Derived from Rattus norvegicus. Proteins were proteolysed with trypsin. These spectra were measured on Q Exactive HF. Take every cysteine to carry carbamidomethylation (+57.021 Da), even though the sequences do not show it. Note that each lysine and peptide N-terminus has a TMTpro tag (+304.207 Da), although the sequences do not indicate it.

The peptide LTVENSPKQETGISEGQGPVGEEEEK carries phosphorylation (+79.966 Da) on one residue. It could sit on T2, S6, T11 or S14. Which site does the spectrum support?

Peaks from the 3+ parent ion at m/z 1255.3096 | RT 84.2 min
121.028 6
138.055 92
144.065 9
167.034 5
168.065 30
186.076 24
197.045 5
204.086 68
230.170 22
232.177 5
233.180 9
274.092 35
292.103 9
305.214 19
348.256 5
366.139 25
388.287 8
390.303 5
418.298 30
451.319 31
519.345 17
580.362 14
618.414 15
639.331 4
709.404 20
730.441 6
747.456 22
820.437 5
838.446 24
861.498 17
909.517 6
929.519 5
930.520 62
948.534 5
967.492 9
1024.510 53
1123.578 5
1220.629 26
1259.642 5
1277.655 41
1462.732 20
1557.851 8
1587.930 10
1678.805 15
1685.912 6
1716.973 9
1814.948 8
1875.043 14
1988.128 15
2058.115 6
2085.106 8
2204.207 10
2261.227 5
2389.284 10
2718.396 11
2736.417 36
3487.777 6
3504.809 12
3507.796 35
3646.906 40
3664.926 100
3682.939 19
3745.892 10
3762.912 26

b2 at 519.345, b4 at 747.456 and b5 at 861.498 can be explained by S6 but not by T2. Putting the modification on S6 matches b8 at 1557.851, b10 at 1814.948 and y20 at 2736.417; putting it on T11 does not. With the modification on S6 there is a fit to b8 at 1557.851, y13 at 1678.805 and y20 at 2736.417; with it on S14 there is not. The modification is on S6: LTVENS[Phospho]PKQETGISEGQGPVGEEEEK.

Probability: 99%
Ion assignments: y1 = 451.319, y2 = 580.362, y3 = 709.404, y4 = 838.446, y5 = 967.492, y6 = 1024.510, y7 = 1123.578, y8 = 1220.629, y9 = 1277.655, y9^2+ = 639.331, y11 = 1462.732, y13 = 1678.805, y20 = 2736.417, b1 = 418.298, b2 = 519.345, b3 = 618.414, b4 = 747.456, b5 = 861.498, b8 = 1557.851, b9 = 1685.912, b10 = 1814.948, y4-H2O = 820.437, y9-H2O = 1259.642, y20-H2O = 2718.396, b6-H3PO4 = 930.520, b8-H3PO4^2+ = 730.441, b9-H3PO4 = 1587.930, b10-H3PO4 = 1716.973, b11-H3PO4^2+ = 909.517, b12-H3PO4 = 1875.043, b13-H3PO4 = 1988.128, b15-H3PO4 = 2204.207, b16-H3PO4 = 2261.227, b17-H3PO4 = 2389.284, a1 = 390.303, tag ion = 305.214